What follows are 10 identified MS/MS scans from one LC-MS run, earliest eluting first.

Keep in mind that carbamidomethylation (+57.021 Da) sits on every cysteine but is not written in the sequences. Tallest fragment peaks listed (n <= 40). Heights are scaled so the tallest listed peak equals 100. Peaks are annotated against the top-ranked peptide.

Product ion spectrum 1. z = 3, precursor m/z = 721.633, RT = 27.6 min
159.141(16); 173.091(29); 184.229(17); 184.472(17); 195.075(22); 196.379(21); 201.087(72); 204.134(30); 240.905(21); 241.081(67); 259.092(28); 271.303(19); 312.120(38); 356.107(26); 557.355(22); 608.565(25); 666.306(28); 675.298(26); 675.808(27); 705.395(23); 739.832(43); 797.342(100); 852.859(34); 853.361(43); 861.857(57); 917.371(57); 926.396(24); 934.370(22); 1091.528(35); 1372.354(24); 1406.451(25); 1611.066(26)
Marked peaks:
797.342 → y13^2
201.087 → int(EA)
241.081 → b2
917.371 → y15-H2O^2
861.857 → y14^2
739.832 → y12^2
853.361 → y14-NH3^2
312.120 → b3
1091.528 → y9
852.859 → y14-H2O^2
204.134 → y2
173.091 → int(EA-CO)
259.092 → int(EE)
666.306 → y11-H2O^2
675.298 → y11^2
926.396 → y15^2
Call: (pyro)-QEAEEDEEEEEEEKDKGK
Match confidence: fairly confident, 90%
Could also be: none
Formula: C86H131N21O44
Intensity explained: 67%
Species: Zalophus californianus
Observed mass: 2161.877 Da

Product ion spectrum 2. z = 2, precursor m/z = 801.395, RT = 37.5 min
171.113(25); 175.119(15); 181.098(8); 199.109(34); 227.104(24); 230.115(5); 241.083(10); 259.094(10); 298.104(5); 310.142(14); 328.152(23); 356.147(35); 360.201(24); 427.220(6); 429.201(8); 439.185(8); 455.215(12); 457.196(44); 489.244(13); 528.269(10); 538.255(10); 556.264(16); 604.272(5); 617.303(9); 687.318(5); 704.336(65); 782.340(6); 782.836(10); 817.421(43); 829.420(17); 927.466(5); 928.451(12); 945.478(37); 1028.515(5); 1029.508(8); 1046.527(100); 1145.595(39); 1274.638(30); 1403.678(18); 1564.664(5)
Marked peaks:
1046.527 → y9
704.336 → y6
457.196 → b4
817.421 → y7
1145.595 → y10
945.478 → y8
356.147 → int(PEE)
199.109 → b2
1274.638 → y11
171.113 → a2
227.104 → int(PE)
360.201 → y3
328.152 → b3
1403.678 → y12
556.264 → b5
175.119 → y1
310.142 → b3-H2O
489.244 → y4
455.215 → int(PEEV)
928.451 → y8-NH3
259.094 → int(EE)
528.269 → a5
241.083 → int(EE-H2O)
538.255 → b5-H2O
617.303 → y5
181.098 → b2-H2O
1029.508 → y9-NH3
429.201 → a4
439.185 → b4-H2O
230.115 → int(TQ)
1028.515 → y9-H2O
927.466 → y8-H2O
Call: TPEEVTQISQEGQR
Match confidence: confident, 99%
Could also be: none
Formula: C65H108N20O27
Intensity explained: 92%
Species: Zalophus californianus
Observed mass: 1600.775 Da

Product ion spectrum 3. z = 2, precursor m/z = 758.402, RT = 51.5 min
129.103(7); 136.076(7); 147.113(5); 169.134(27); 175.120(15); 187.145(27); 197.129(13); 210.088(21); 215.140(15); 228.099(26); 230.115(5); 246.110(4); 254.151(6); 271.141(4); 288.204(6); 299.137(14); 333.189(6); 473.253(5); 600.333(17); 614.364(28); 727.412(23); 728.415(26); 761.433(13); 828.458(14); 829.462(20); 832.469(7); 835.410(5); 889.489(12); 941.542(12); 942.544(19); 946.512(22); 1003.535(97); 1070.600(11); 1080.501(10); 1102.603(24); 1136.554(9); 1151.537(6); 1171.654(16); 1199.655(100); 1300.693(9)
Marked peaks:
1199.655 → y13
1003.535 → y11
614.364 → y6
169.134 → int(PV-CO)
228.099 → b3-H2O
1102.603 → y12
946.512 → y10
600.333 → y13^2
175.120 → y1
299.137 → b4-H2O
761.433 → y7
197.129 → int(PV)
889.489 → y9
832.469 → y8
333.189 → y3
254.151 → int(PVG)
246.110 → b3
271.141 → int(VGGG)
Call: GSTAPVGGGAFPAISAR
Match confidence: confident, 99%
Could also be: none
Formula: C66H106N20O21
Intensity explained: 61%
Species: Zalophus californianus
Observed mass: 1514.789 Da

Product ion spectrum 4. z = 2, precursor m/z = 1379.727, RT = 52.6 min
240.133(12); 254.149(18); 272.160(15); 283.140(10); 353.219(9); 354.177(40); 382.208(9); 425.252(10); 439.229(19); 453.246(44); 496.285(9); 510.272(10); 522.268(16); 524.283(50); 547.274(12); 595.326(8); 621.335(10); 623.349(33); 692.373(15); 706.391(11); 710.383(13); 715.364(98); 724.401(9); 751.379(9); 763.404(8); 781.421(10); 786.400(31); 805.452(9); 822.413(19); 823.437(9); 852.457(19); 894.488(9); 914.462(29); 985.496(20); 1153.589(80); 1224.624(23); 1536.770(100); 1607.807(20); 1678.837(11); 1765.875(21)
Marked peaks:
1536.770 → y18
715.364 → y7
1153.589 → y13
453.246 → int(PAGGAV)
354.177 → int(PAGGA)
786.400 → y8
914.462 → y10
1224.624 → y14
1765.875 → y21
1607.807 → y19
985.496 → y11
439.229 → int(PAAGAA)
254.149 → b3-H2O
272.160 → b3
547.274 → y5
240.133 → int(AAP)
706.391 → b9-H2O
1678.837 → y20
283.140 → int(PAGG)
353.219 → b4-H2O
724.401 → b9
805.452 → b10-H2O
Call: LASVPAGGAVAVSAAPGSAAPAAGAAPAAAEEK
Match confidence: fairly confident, 90%
Could also be: none
Formula: C119H196N34O41
Intensity explained: 71%
Species: Zalophus californianus
Observed mass: 2757.439 Da

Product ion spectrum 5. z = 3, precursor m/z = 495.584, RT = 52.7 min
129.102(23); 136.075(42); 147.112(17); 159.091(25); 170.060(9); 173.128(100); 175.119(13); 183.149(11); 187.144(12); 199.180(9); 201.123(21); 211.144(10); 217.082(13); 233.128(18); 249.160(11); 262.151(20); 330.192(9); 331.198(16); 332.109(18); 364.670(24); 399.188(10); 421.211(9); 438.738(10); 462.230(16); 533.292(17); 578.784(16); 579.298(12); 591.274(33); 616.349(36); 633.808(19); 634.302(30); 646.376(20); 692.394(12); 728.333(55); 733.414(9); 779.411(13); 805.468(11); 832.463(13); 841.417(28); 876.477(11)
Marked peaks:
173.128 → a2
728.333 → y6
591.274 → y5
634.302 → y11-NH3^2
841.417 → y7
364.670 → y6^2
201.123 → b2
262.151 → y2
633.808 → y11-H2O^2
462.230 → y4
578.784 → y10^2
175.119 → y1
217.082 → int(ES)
399.188 → b4-NH3
421.211 → y7^2
Call: SLQSDILHEAESR
Match confidence: confident, 99%
Could also be: none
Formula: C61H101N19O24
Intensity explained: 51%
Species: Zalophus californianus
Observed mass: 1483.730 Da

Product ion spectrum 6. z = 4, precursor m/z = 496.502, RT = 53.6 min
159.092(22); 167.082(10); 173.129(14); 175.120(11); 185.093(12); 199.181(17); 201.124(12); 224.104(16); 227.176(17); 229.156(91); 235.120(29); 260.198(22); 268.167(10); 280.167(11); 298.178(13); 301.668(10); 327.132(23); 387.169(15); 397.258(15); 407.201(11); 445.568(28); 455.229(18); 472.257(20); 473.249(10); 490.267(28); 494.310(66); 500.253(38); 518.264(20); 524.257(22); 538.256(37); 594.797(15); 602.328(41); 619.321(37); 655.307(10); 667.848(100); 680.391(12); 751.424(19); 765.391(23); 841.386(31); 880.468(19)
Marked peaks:
667.848 → y12^2
494.310 → y4
500.253 → b5-H2O
619.321 → y11^2
235.120 → int(PH)
490.267 → a5
445.568 → y12^3
327.132 → int(PGGD)
159.092 → imm W
260.198 → y2
518.264 → b5
751.424 → y6
880.468 → y7
455.229 → int(PGGDK)
387.169 → b4-H2O
397.258 → y3
173.129 → int(SL-CO)
298.178 → int(PSL)
680.391 → y5
201.124 → int(SL)
185.093 → int(PS)
280.167 → int(PSL-H2O)
167.082 → int(PS-H2O)
Call: YGPSLMPGGDKEAWPHIK
Match confidence: confident, 99%
Could also be: none
Formula: C91H135N23O25S
Intensity explained: 60%
Species: Zalophus californianus
Observed mass: 1981.979 Da

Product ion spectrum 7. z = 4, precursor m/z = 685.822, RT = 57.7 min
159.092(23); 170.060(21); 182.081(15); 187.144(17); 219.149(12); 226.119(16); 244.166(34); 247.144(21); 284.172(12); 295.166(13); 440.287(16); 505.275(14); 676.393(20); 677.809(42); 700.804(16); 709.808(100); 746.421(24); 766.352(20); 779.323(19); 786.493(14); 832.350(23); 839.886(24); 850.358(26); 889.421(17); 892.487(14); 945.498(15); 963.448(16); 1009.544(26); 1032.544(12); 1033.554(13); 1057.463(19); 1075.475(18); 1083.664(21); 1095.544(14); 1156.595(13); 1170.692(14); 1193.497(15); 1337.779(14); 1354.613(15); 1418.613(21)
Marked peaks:
709.808 → y11^2
677.809 → y11-CH4SO^2
850.358 → b8
839.886 → y13^2
832.350 → b8-H2O
1418.613 → y11
766.352 → y12^2
779.323 → b7
889.421 → y14^2
700.804 → y11-H2O^2
963.448 → b9
1193.497 → y9
1354.613 → y11-CH4SO
284.172 → y2
Call: TQGFTEDAIVFLPQTDKCM(ox)EEHK
Match confidence: fairly confident, 90%
Could also be: none
Formula: C118H182N30O41S2
Intensity explained: 45%
Species: Zalophus californianus
Observed mass: 2739.259 Da

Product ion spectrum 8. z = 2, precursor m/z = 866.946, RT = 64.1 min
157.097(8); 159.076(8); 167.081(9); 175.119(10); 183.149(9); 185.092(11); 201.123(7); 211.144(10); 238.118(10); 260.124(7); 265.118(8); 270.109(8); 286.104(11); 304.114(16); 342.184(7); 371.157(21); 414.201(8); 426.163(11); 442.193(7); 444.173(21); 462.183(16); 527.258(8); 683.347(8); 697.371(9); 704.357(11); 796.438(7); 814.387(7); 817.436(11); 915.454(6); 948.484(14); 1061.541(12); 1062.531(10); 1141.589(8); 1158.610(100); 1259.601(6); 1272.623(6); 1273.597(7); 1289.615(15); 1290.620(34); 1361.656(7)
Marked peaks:
1158.610 → y10
444.173 → b5-H2O
304.114 → int(TSD)
462.183 → b5
948.484 → y8
704.357 → y6
286.104 → int(TSD-H2O)
817.436 → y7
697.371 → int(PLMLNQ)
1141.589 → y10-NH3
159.076 → b2
260.124 → b3
342.184 → int(PLM)
Call: SATSDIPLMLNQVESK
Match confidence: fairly confident, 90%
Could also be: none
Formula: C73H125N19O27S
Intensity explained: 47%
Species: Zalophus californianus
Observed mass: 1731.877 Da

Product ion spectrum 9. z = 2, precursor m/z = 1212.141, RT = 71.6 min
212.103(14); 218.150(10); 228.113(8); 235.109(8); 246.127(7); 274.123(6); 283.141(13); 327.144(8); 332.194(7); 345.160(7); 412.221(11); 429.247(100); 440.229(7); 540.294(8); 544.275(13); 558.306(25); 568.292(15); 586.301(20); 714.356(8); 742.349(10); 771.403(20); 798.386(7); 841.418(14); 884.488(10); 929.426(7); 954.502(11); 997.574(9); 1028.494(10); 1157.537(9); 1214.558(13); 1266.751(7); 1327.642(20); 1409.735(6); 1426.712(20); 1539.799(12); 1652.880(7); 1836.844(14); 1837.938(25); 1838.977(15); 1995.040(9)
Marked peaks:
429.247 → y4
558.306 → a5
1327.642 → b12
586.301 → b5
771.403 → y7
1426.712 → b13
568.292 → b5-H2O
212.103 → int(PN)
544.275 → y5
283.141 → int(PNA)
1214.558 → b11
1539.799 → b14
412.221 → y4-NH3
884.488 → y8
1028.494 → b9
218.150 → y2
997.574 → y9
1157.537 → b10
1995.040 → b18
235.109 → b2
1652.880 → b15
332.194 → y3
929.426 → b8
1266.751 → y12
798.386 → b7
Call: YALTHPDMVEGLVLINIDPNAK
Match confidence: confident, 99%
Could also be: none
Formula: C109H175N27O33S
Intensity explained: 72%
Species: Zalophus californianus
Observed mass: 2422.267 Da

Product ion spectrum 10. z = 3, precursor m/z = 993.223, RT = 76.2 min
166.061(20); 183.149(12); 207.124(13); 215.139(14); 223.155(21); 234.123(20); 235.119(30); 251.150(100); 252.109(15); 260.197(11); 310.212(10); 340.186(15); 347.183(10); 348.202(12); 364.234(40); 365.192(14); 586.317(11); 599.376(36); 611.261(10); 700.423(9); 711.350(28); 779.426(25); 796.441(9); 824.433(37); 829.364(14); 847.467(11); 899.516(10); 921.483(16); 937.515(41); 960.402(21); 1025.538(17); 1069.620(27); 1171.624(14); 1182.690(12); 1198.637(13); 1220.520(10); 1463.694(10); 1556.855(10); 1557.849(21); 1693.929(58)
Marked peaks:
251.150 → b2
1693.929 → y16
937.515 → b8
364.234 → b3
824.433 → b7
599.376 → y5
235.119 → int(PH)
711.350 → b6
1069.620 → y10
223.155 → a2
340.186 → int(PLE)
215.139 → int(IT)
1171.624 → b10
207.124 → int(PH-CO)
348.202 → int(LPH)
1182.690 → y11
586.317 → b10^2
260.197 → y2
847.467 → y16^2
899.516 → y8
700.423 → y6
796.441 → a7
Call: LHITDMLLPHLPGLEDLGIQATPLELK
Match confidence: confident, 99%
Could also be: none
Formula: C136H225N33O39S
Intensity explained: 68%
Species: Zalophus californianus
Observed mass: 2976.647 Da
Probably mixed in: HNIMDFAMPYFIQVMK (2+, m/z 992.98): b2 252.109, b3 365.192, b5 611.261, b7 829.364, b8 960.402, b10 1220.520

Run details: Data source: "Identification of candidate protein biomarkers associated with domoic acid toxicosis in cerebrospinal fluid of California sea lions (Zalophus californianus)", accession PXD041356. The sample is from Zalophus californianus. Sample conditions: material: cerebrospinal fluid; setting: stranded animals in rehabilitation, collected post-mortem. Digestion of the proteins employed trypsin. The peptides were measured on Orbitrap Fusion Lumos.